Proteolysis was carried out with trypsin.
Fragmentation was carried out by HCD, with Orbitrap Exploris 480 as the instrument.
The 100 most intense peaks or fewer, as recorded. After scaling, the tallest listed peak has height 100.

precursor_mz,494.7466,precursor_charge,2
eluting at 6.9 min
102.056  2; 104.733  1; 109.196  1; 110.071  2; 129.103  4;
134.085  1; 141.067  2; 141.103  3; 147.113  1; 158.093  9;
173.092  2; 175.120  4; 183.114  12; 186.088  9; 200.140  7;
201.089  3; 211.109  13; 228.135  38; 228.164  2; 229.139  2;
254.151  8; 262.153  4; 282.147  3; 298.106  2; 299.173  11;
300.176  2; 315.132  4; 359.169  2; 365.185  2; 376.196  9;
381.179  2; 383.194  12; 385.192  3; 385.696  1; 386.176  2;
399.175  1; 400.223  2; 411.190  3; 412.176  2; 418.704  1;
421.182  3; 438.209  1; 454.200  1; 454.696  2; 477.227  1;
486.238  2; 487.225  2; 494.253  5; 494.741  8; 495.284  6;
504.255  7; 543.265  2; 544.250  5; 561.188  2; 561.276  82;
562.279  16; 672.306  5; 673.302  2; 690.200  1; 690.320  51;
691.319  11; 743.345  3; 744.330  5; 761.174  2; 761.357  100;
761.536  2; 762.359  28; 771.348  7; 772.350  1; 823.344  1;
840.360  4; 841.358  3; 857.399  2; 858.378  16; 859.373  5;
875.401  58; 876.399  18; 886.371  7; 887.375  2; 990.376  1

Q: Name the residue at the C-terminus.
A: It is arginine (R).

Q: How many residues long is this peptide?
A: It has 9 residues.

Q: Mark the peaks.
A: {"102.06": "imm E", "158.09": "y1-NH3", "173.09": "internal-AE-CO", "175.12": "y1", "186.09": "internal-NA", "200.14": "a2", "201.09": "internal-AE", "211.11": "b2-NH3", "228.14": "b2", "229.14": "b2 M+1", "262.15": "y2", "282.15": "b3-NH3", "299.17": "b3", "300.18": "b3 M+1", "315.13": "internal-NAE", "359.17": "y3-NH3", "376.20": "y3", "381.18": "y7(2+)", "411.19": "b4-NH3", "486.24": "precursor-NH3(2+)", "487.23": "y4-NH3", "504.26": "y4", "543.27": "y5-H2O", "544.25": "y5-NH3", "561.28": "y5", "562.28": "y5 M+1", "672.31": "y6-H2O", "690.32": "y6", "691.32": "y6 M+1", "743.35": "y7-H2O", "744.33": "y7-NH3", "761.36": "y7", "762.36": "y7 M+1", "858.38": "y8-NH3", "875.40": "y8", "876.40": "y8 M+1"}

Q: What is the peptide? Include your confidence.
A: INAEGQNSR
Chance of being right: 99%